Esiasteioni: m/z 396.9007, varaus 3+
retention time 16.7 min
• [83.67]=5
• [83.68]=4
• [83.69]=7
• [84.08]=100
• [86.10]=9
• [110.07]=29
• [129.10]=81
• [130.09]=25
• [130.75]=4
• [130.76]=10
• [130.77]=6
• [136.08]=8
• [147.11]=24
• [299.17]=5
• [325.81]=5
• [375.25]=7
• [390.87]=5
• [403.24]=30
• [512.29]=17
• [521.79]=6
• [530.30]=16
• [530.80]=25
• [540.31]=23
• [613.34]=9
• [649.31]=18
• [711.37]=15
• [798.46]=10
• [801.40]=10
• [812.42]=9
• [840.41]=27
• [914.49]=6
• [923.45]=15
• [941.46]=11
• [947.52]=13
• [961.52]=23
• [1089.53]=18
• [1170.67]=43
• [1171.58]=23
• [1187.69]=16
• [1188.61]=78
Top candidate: KVYGKTSHLR [secure, 99%]
Mods: none
Chemical formula: C53H89N17O14
Theoretical neutral mass: 1187.6775 Da
Mass error: +2.3 ppm
Intensity explained: 30%
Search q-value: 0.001
Order not fixed by the main ion series: G4-K5, S7-R10
Peak identities:
mz,ion
84.08,immonium K-NH3
86.10,immonium L/I
110.07,immonium H
136.08,immonium Y
512.29,y4
521.79,y9-H2O++
530.80,y9++
613.34,y5
798.46,y7
961.52,y8
Likely also present: RVFHGNETTK (3+, m/z 396.88): y1 147.11, b3 403.24, b4 540.31, y6 649.31, b6 711.37, b7 840.41, b8 941.46

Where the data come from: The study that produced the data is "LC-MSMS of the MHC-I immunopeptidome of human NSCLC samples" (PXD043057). The sample analysed here came from Homo sapiens. Recorded for this sample: material: lung tumor tissue; clinical group: non-small cell lung carcinoma; extract: MHC class I immunoprecipitation (W6/32), eluted peptides. The workflow contained no protease digestion step. Source instrument: orbitrap.